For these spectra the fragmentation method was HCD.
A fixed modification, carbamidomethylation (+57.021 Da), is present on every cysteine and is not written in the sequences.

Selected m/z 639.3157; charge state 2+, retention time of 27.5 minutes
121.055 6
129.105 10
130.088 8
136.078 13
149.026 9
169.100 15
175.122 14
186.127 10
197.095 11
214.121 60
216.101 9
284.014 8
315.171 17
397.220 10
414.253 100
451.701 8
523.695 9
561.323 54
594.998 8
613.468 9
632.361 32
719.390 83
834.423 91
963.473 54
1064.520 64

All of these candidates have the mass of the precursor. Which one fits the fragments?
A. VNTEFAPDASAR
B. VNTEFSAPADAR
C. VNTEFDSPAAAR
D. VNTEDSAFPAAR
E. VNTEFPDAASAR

(D)
Tally of matched b and y ions: 5 for A, 5 for B, 5 for C, 9 for D and 5 for E.

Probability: 99%
Assignments:
169.100: int(PA)
175.122: y(1)+
186.127: a(2)+
197.095: b(2)-NH3+
214.121: b(2)+
216.101: int(NT)
315.171: b(3)+
414.253: y(4)+
561.323: y(5)+
632.361: y(6)+
719.390: y(7)+
834.423: y(8)+
963.473: y(9)+
1064.520: y(10)+